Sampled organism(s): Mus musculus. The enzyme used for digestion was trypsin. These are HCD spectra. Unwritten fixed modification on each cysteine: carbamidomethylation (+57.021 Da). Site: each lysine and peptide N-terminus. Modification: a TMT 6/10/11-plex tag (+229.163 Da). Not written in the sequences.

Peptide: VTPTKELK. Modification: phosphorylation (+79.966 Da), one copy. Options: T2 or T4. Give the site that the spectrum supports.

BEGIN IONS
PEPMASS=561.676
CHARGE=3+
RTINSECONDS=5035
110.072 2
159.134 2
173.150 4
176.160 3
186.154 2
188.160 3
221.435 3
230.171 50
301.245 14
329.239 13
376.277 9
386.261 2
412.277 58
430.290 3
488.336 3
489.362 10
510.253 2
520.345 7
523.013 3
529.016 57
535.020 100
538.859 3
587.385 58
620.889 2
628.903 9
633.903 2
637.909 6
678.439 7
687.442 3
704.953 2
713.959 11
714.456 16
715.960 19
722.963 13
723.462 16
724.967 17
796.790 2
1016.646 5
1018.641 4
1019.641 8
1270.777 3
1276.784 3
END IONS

Take b2 at 510.253, y5(2+) at 538.859 and y6(2+) at 587.385: this evidence fits T2 and not T4. VT[Phospho]PTKELK, with T2 as the site.

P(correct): 99%
Annotation: intact tag 230.171; a1 301.245; b1 329.239; y1 376.277; b2-98 412.277; y4(2+) 488.336; y2 489.362; b2 510.253; prec-98(3+) 529.016; y5(2+) 538.859; y6(2+) 587.385; y7-98(2+) 628.903